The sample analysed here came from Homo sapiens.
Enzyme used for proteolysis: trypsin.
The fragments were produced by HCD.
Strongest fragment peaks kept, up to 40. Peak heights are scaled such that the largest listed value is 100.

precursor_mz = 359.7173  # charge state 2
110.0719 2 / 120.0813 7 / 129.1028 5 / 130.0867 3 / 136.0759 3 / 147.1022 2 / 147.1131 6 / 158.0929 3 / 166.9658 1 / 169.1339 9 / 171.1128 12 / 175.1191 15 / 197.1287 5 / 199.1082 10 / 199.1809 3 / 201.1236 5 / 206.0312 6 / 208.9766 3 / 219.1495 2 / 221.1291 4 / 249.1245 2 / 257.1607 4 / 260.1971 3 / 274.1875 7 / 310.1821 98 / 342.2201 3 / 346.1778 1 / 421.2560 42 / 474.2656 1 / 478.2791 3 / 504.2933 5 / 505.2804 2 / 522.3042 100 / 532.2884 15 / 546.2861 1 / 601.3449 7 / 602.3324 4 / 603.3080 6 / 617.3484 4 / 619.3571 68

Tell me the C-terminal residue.
The residue is arginine (R).

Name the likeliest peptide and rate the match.
VPTFVR
Conf.: 99%
Alternatives: none found

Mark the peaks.
120.0813 -> immonium F, 158.0929 -> y1-NH3+, 169.1339 -> a2+, 171.1128 -> internal PT-CO, 175.1191 -> y1+, 197.1287 -> b2+, 199.1082 -> internal PT, 221.1291 -> internal TF-CO, 249.1245 -> internal TF, 257.1607 -> y2-NH3+, 274.1875 -> y2+, 310.1821 -> y5++, 346.1778 -> internal PTF, 421.2560 -> y3+, 504.2933 -> y4-H2O+, 505.2804 -> y4-NH3+, 522.3042 -> y4+, 601.3449 -> y5-H2O+, 602.3324 -> y5-NH3+, 619.3571 -> y5+